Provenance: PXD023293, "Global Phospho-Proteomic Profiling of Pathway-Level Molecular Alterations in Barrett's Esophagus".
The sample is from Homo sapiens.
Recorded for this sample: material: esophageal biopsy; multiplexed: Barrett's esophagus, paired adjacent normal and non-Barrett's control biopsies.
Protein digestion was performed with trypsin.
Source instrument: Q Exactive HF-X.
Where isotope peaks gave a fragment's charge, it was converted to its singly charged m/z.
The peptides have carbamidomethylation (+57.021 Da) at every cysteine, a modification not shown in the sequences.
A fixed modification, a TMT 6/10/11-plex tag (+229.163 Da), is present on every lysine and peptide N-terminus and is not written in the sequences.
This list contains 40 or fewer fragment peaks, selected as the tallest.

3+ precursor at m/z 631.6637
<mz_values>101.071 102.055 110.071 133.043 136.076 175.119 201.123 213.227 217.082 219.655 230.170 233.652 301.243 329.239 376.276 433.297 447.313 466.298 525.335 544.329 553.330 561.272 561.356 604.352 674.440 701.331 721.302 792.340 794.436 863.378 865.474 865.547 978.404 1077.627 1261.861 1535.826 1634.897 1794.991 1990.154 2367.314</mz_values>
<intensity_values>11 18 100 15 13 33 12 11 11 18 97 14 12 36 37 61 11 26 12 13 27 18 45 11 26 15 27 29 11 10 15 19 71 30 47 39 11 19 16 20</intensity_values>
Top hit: SEDCAADLQLQGK [99%]
Modified residues: only the fixed ones; Chemical formula: C73[13C]8H135N19[15N]2O28S; Monoisotopic mass: 1891.9715 Da; Error: -1.2 ppm; Bonds covered: 9 of 12; Protein: Integrin alpha-9 (ITGA9, Q13797); Neutral mass: 1891.969 Da
Explained peaks: 101.071 is imm Q; 102.055 is imm E; 133.043 is imm C(cam); 230.170 is cleaved tag; 376.276 is y1; 433.297 is y2; 544.329 is y3-NH3; 561.272 is b3; 561.356 is y3; 674.440 is y4; 721.302 is b4; 792.340 is b5; 863.378 is b6; 978.404 is b7